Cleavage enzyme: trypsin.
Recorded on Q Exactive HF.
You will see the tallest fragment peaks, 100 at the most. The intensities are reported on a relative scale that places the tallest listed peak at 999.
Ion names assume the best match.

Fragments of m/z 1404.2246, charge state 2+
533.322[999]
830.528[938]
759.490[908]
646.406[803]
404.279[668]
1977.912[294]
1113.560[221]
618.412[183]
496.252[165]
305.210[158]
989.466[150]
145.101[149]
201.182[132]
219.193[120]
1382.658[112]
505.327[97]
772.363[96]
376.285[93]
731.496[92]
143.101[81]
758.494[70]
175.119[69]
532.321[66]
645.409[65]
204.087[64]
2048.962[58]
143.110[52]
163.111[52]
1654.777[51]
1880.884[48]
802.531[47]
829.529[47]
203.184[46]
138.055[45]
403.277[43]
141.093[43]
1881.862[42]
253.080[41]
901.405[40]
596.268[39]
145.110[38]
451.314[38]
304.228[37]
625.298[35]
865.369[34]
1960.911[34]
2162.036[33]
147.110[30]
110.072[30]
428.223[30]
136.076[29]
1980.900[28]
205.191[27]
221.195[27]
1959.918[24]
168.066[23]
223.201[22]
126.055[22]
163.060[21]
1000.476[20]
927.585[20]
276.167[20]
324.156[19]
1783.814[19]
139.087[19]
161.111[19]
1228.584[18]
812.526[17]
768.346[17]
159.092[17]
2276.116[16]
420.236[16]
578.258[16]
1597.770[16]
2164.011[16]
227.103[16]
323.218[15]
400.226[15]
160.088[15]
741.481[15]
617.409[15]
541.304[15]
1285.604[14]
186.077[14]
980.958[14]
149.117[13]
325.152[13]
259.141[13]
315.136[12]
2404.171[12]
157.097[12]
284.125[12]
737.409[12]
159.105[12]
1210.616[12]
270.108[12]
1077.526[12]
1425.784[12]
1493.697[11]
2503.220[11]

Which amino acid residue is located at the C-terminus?
Arginine, symbol R.

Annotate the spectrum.
175.119: y1 +R; 276.167: y2 +T; 496.252: y4 +GY; 625.298: y5 +E; 772.363: y6 +F; 901.405: y7 +E; 1000.476: y8 +V; 1113.560: y9 +L; 1228.584: y10 +D; 1285.604: y11 +G; 1382.658: y12 +P; 1597.770: y14 +SQ; 1654.777: y15 +G; 1783.814: y16 +E; 1880.884: y17 +P; 1977.912: y18 +P; 989.466: y18 2+; 2048.962: y19 +A; 2162.036: y20 +L; 2404.171: y22 +EI; 404.279: b1 +[iTRAQ8plex]-V; 533.322: b2 +E; 646.406: b3 +I; 759.490: b4 +L; 830.528: b5 +A; 927.585: b6 +P; 1425.784: b11; 259.141: y2-NH3; 1493.697: y13-NH3; 1959.918: y18-H2O; 1960.911: y18-NH3; 980.958: y18-NH3 2+; 741.481: b4-H2O; 812.526: b5-H2O; 376.285: a1; 505.327: a2; 618.412: a3; 731.496: a4; 802.531: a5; 227.103: int. PE; 270.108: int. PGD; 284.125: int. PEG; 324.156: int. PPE; 596.268: int. PPEGSQ; 136.076: immonium Y; 305.210: whole tag

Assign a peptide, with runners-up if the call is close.
[iTRAQ8plex]-VEILAPPEGSQPGDLVEFEGYTR [secure]

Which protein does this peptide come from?
Putative aminoacyl tRNA synthase complex-interacting multifunctional protein 1 (C7M84_012270, A0A423SZE0), residues 19 to 41.

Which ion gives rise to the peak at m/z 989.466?
m/z: 989.466 | Ion: y18 2+ | Description: the last 18 residues (PPEGSQPGDLVEFEGYTR), charge 2+

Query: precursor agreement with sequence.
The computed m/z is 1404.2239; the error is therefore +0.5 ppm.